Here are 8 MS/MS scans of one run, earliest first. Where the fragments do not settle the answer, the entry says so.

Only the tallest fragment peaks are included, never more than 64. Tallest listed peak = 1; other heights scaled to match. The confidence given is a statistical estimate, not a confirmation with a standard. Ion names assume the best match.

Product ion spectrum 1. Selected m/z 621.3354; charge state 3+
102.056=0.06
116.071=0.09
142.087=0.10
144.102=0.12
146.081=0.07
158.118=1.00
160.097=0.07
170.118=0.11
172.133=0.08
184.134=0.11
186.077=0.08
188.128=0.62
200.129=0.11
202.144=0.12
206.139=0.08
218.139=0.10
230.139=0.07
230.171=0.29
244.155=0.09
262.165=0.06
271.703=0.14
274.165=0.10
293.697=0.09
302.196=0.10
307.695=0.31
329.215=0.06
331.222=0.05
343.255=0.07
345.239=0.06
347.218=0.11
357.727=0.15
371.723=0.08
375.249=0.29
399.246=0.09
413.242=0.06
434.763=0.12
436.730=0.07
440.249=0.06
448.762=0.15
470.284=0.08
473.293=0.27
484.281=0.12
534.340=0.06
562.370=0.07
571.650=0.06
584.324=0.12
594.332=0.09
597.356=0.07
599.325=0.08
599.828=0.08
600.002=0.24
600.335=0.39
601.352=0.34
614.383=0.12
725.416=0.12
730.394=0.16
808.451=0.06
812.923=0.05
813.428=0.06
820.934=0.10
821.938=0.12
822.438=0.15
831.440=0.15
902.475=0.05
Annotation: 473.29 (y2); 601.35 (y3); 730.39 (y4); 831.44 (y5); 902.48 (y6); 343.26 (b1); 614.38 (b3); 307.70 (b3 2+); 371.72 (b4 2+); 584.32 (y3-NH3); 813.43 (y5-H2O); 597.36 (b3-NH3); 725.42 (b4-NH3); 436.73 (b5-NH3 2+); 600.00 (p-CH4SO 3+); 102.06 (immonium E); 230.17 (intact tag); 600.34 (p-CH4SO 3+ 13C)
Best hit: (+229.16)-IRDQM(+15.99)AATEQD(-18.01)K(+229.16)
Confidence in the match: probable, 90%
Theoretical neutral mass: 1860.9769 Da
Organism: Mus musculus
Residues whose order the peaks leave open: R2-D3, M5-A6, D11-K12

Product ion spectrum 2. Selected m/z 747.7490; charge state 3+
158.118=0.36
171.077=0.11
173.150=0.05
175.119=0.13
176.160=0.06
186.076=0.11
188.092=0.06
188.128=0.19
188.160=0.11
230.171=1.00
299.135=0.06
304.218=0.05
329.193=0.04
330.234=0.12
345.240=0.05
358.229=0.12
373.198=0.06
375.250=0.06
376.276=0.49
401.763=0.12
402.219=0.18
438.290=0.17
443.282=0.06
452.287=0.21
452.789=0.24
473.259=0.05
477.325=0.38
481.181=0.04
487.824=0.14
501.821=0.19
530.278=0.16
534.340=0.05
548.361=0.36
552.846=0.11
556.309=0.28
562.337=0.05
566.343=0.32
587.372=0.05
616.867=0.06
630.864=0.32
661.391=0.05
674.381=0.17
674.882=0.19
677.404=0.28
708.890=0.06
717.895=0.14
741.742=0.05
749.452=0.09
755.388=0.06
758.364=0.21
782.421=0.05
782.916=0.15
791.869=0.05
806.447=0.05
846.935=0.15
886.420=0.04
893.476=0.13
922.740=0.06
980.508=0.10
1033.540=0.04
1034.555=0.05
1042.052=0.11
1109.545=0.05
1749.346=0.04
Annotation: 376.28 (y1); 477.33 (y2); 548.36 (y3); 677.40 (y4); 806.45 (y5); 893.48 (y6); 980.51 (y7); 1109.55 (y8); 358.23 (b1); 401.76 (b3 2+); 452.29 (b4 2+); 501.82 (b5 2+); 566.34 (b6 2+); 630.86 (b7 2+); 674.38 (b8 2+); 717.90 (b9 2+); 782.42 (b10 2+); 846.94 (b11 2+); 443.28 (b4-H2O 2+); 708.89 (b9-H2O 2+); 330.23 (a1); 741.74 (p-NH3 3+); 230.17 (intact tag); 452.79 (b4 2+ 13C); 674.88 (b8 2+ 13C); 782.92 (b10 2+ 13C)
Best hit: (+229.16)-QK(+229.16)STVEESSEEATK(+229.16) with an M+1 precursor
Confidence in the match: secure, 99%
Theoretical neutral mass: 2239.2152 Da
Organism: Mus musculus
Residues whose order the peaks leave open: K2-S3

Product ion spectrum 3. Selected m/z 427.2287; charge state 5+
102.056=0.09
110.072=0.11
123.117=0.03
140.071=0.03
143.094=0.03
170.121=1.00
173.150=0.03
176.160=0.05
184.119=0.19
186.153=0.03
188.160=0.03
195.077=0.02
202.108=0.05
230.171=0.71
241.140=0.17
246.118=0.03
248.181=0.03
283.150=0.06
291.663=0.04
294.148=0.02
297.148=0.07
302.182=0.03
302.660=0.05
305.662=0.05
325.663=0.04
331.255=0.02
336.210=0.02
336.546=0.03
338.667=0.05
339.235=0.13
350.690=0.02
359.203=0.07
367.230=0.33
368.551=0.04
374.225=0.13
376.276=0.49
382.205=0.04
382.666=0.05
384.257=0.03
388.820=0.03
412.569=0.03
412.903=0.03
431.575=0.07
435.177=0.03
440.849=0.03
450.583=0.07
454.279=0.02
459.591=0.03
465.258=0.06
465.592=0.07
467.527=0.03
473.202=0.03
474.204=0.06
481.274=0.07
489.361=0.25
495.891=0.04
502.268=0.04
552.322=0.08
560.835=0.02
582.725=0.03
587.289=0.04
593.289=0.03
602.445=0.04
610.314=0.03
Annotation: 376.28 (y1); 489.36 (y2); 602.45 (y3); 367.23 (b1); 184.12 (b1 2+); 481.27 (b2); 241.14 (b2 2+); 610.31 (b3); 305.66 (b3 2+); 582.73 (b8 2+); 593.29 (b3-NH3); 297.15 (b3-NH3 2+); 339.24 (a1); 102.06 (immonium E); 110.07 (immonium H); 230.17 (intact tag)
Best hit: (+229.16)-HNEETGDNVGPLIIK(+229.16) with a calcium ion in place of two protons (+37.947 Da); the site is not settled
Confidence in the match: probable, 90%
Organism: Mus musculus

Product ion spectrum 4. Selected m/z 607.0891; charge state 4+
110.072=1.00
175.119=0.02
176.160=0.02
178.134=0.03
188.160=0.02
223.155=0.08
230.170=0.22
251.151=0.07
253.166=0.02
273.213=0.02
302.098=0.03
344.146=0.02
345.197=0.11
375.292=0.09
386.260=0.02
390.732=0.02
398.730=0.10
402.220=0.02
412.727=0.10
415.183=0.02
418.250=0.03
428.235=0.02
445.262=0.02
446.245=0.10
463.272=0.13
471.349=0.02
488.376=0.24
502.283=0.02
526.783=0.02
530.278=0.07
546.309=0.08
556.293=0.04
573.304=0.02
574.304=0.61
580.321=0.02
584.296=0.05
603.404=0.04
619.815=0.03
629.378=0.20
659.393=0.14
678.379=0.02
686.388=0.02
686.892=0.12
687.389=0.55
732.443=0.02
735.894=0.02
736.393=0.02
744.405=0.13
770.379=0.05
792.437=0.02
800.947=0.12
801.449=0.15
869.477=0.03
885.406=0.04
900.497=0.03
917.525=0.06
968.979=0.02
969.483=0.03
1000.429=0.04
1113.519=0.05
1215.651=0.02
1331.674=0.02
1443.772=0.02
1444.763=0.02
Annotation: 580.32 (y13 3+); 345.20 (b1); 446.25 (b2); 574.30 (b3); 687.39 (b4); 412.73 (b5 2+); 526.78 (b7 2+); 584.30 (b8 2+); 619.82 (b9 2+); 968.98 (b15 2+); 471.35 (y2-H2O); 900.50 (y6-H2O); 678.38 (y10-H2O 2+); 735.89 (y11-H2O 2+); 792.44 (y12-H2O 2+); 428.24 (b2-H2O); 556.29 (b3-H2O); 418.25 (a2); 546.31 (a3); 659.39 (a4); 223.16 (internal-LH-CO); 251.15 (internal-LH); 302.10 (internal-DDA); 344.15 (internal-LDD); 415.18 (internal-LDDA); 110.07 (immonium H); 230.17 (intact tag); 736.39 (y11-H2O 2+ 13C); 969.48 (b15 2+ 13C)
Best hit: (+229.16)-DTQLHLDDALRGQEDLK(+229.16)
Confidence in the match: favoured, 70%

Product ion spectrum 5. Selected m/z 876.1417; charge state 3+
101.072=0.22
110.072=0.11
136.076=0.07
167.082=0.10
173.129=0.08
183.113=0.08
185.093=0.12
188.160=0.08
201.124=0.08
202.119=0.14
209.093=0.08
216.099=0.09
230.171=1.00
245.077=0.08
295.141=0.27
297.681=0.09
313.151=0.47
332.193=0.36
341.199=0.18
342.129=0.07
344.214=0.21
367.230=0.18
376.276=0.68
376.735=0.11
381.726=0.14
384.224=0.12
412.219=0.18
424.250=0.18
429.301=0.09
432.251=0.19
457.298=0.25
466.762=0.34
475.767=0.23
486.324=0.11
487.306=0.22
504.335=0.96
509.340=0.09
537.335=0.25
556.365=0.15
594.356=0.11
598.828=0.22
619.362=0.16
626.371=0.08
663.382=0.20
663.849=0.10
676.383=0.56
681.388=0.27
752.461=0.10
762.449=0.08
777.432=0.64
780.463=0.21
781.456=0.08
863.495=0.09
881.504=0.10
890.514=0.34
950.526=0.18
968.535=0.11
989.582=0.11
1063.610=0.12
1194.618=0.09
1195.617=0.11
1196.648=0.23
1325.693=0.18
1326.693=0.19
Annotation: 376.28 (y1); 504.34 (y2); 619.36 (y3); 676.38 (y4); 777.43 (y5); 890.51 (y6); 989.58 (y7); 367.23 (b1); 424.25 (b2); 537.34 (b3); 594.36 (b4); 297.68 (b4 2+); 681.39 (b5); 341.20 (b5 2+); 780.46 (b6); 881.50 (b7); 968.54 (b8); 1196.65 (b10); 598.83 (b10 2+); 1325.69 (b11); 486.32 (y2-H2O); 487.31 (y2-NH3); 663.38 (b5-H2O); 332.19 (b5-H2O 2+); 762.45 (b6-H2O); 381.73 (b6-H2O 2+); 863.50 (b7-H2O); 432.25 (b7-H2O 2+); 950.53 (b8-H2O); 475.77 (b8-H2O 2+); 1063.61 (b9-H2O); 509.34 (a3); 752.46 (a6); 167.08 (internal-PS-H2O); 173.13 (internal-VT-CO); 183.11 (internal-VT-H2O); 185.09 (internal-PS); 201.12 (internal-VT); 216.10 (internal-SQ); 245.08 (internal-DE); 295.14 (internal-PSQ-H2O); 313.15 (internal-PSQ); 342.13 (internal-DEP); 412.22 (internal-PSQV); 101.07 (immonium Q); 110.07 (immonium H); 230.17 (intact tag); 1326.69 (b11 13C)
Best hit: (+229.16)-HGIGSVTSIDEPSQVITGN(+0.98)QK(+229.16)
Confidence in the match: secure, 99%
Theoretical neutral mass: 2625.4016 Da
Organism: Mus musculus
Residues whose order the peaks leave open: I9-D10, P12-Q14

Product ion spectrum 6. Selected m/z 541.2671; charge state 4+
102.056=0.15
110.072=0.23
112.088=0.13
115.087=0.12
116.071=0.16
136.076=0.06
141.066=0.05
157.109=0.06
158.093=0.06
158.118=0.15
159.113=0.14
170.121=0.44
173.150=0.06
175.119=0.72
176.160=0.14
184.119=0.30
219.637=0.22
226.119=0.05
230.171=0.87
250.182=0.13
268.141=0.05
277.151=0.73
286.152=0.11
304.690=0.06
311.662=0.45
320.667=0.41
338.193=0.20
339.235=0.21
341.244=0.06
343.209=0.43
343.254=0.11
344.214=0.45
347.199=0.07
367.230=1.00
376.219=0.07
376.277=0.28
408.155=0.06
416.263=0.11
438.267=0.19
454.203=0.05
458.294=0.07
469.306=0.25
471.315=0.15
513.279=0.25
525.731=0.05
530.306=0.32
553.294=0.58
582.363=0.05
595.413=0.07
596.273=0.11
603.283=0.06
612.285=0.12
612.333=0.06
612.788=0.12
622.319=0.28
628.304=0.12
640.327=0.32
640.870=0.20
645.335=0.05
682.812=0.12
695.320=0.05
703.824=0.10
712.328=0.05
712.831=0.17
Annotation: 175.12 (y1); 416.26 (y3); 530.31 (y4); 612.29 (y10 2+); 712.33 (y12 2+); 367.23 (b1); 184.12 (b1 2+); 438.27 (b2); 219.64 (b2 2+); 553.29 (b3); 277.15 (b3 2+); 640.33 (b4); 320.67 (b4 2+); 157.11 (y1-H2O); 158.09 (y1-NH3); 286.15 (y2-NH3); 513.28 (y4-NH3); 454.20 (y7-NH3 2+); 603.28 (y10-H2O 2+); 622.32 (b4-H2O); 311.66 (b4-H2O 2+); 339.24 (a1); 612.33 (a4); 102.06 (immonium E); 110.07 (immonium H); 112.09 (immonium R-NH3); 230.17 (intact tag); 612.79 (y10 2+ 13C)
Best hit: (+229.16)-HADSVAELGEQIDNLQR + a calcium ion in place of two protons (+37.947 Da) (site open)
Confidence in the match: probable, 90%

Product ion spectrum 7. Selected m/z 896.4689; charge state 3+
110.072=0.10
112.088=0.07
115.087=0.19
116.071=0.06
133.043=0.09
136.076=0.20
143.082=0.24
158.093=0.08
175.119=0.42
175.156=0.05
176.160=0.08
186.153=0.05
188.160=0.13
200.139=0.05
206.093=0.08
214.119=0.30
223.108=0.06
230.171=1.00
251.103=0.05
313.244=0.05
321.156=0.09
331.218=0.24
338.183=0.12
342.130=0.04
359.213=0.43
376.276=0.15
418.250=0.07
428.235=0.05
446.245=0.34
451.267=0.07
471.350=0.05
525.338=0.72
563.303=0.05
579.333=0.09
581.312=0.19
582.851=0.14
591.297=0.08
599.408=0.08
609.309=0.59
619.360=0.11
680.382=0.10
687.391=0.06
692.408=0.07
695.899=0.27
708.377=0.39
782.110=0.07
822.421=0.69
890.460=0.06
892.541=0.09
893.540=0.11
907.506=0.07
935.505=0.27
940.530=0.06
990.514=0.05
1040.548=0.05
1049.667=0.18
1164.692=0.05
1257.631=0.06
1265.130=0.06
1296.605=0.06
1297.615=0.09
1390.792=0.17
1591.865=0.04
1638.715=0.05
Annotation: 175.12 (y1); 338.18 (y2); 451.27 (y3); 692.41 (y5); 1049.67 (y6); 525.34 (y6 2+); 1164.69 (y7); 582.85 (y7 2+); 1390.79 (y9); 695.90 (y9 2+); 1591.87 (y11); 359.21 (b1); 446.25 (b2); 609.31 (b3); 708.38 (b4); 822.42 (b5); 935.51 (b6); 1296.61 (b9); 158.09 (y1-NH3); 321.16 (y2-NH3); 687.39 (y9-NH3 2+); 428.24 (b2-H2O); 591.30 (b3-H2O); 331.22 (a1); 418.25 (a2); 581.31 (a3); 680.38 (a4); 907.51 (a6); 890.46 (p-NH3 3+); 214.12 (internal-VN); 223.11 (internal-SY-CO); 251.10 (internal-SY); 342.13 (internal-PED); 471.35 (internal-K(+229.16)L); 599.41 (internal-K(+229.16)LQ); 940.53 (internal-PEDK(+229.16)LQ); 112.09 (immonium R-NH3); 133.04 (immonium C(cam)); 136.08 (immonium Y); 230.17 (intact tag); 1297.62 (b9 13C)
Best hit: (+229.16)-ESYVNLC(+57.02)SNPEDK(+229.16)LQIYR with an M+1 precursor
Confidence in the match: favoured, 80%
Lower-ranked matches: (+229.16)-ESYVNLC(+57.02)SN(+0.98)PEDK(+229.16)LQIYR (outside chance, 10%)
A deamidated peptide is hard to tell from a heavier isotope of the unmodified one.
Organism: Mus musculus

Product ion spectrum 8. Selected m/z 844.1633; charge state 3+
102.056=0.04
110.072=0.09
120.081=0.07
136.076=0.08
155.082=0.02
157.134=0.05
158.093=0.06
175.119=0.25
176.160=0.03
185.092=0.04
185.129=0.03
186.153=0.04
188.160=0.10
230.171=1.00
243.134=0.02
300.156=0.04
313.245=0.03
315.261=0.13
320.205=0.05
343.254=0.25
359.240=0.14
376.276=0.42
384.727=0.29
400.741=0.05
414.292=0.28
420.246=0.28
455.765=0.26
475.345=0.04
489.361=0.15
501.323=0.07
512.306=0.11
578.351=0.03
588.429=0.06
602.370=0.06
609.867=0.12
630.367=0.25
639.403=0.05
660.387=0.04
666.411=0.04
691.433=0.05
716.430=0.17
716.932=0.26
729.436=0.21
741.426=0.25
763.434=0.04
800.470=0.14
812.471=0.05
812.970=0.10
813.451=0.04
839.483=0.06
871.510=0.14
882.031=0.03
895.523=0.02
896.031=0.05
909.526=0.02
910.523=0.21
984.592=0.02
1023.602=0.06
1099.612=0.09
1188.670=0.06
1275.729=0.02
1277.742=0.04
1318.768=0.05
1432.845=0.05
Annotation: 175.12 (y1); 359.24 (y3); 741.43 (y7); 1318.77 (y10); 716.43 (y11 2+); 343.25 (b1); 414.29 (b2); 501.32 (b3); 630.37 (b4); 729.44 (b5); 800.47 (b6); 871.51 (b7); 984.59 (b8); 1099.61 (b9); 895.52 (b13 2+); 158.09 (y1-NH3); 315.26 (a1); 602.37 (a4); 300.16 (internal-Q(+0.98)VA); 578.35 (internal-GYK(+229.16)); 691.43 (internal-LGYK(+229.16)); 102.06 (immonium E); 136.08 (immonium Y); 230.17 (intact tag); 716.93 (y11 2+ 13C); 896.03 (b13 2+ 13C)
Best hit: (+229.16)-IASQ(+0.98)VAALDLGYK(+229.16)PGVEAIR
Confidence in the match: secure, 99%
Theoretical neutral mass: 2529.4572 Da
Organism: Mus musculus
Residues whose order the peaks leave open: G11-K13, P14-E17, A18-I19

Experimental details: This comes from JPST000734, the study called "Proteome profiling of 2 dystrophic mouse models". The sample was taken from Mus musculus. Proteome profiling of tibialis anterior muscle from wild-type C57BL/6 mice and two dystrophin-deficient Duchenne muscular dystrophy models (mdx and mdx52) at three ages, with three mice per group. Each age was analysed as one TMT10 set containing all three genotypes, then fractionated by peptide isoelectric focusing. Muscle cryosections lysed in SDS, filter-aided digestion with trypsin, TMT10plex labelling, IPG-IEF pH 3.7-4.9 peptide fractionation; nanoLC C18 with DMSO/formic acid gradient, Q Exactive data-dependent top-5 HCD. Sample details: strain: C57BL/6 background; material: tibialis anterior muscle; health: mixed: healthy and Duchenne muscular dystrophy models; time: 80 weeks of age; multiplexed genotypes: wild type, mdx, mdx52 (3 mice each); fraction: IEF fraction 56. The digest was prepared with trypsin. Peptides were fragmented with HCD and the spectra were recorded on Q Exactive.